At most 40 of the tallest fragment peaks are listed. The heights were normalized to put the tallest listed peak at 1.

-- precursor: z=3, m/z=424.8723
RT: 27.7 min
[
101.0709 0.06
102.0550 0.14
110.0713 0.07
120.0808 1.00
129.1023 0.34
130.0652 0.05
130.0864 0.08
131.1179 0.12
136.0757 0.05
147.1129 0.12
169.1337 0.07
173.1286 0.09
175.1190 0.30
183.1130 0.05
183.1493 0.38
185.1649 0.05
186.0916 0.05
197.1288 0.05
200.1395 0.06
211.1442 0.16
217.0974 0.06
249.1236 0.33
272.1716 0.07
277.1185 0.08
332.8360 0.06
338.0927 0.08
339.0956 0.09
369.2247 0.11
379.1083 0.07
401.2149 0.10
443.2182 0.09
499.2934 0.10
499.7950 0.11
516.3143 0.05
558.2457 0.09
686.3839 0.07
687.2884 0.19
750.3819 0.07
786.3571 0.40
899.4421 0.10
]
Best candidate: FEPIVEDMHR
Confidence: 99%
Elemental formula: C56H85N15O17S; Monoisotopic mass: 1271.5969 Da; Matched intensity: 61%; Backbone bonds with an ion: 7 of 9; Protein: Apolipoprotein E (Apoe, P08226); Taxon: Mus musculus; Specificity: one end was not made by the enzyme; Order not shown by the fragments: F1-E2, M8-H9
Ions assigned: 102.06 is imm(E) | 110.07 is imm(H) | 120.08 is imm(F) | 175.12 is y1 | 183.15 is int. PI-CO | 211.14 is int. PI | 249.12 is a2 | 277.12 is b2 | 332.84 is y8^3+ | 443.22 is y3 | 558.25 is y4 | 687.29 is y5 | 786.36 is y6 | 899.44 is y7

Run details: The sample originates from Mus musculus. Sample details: material: blood plasma. The protein sample was treated with trypsin for digestion. Ions fragmented via HCD.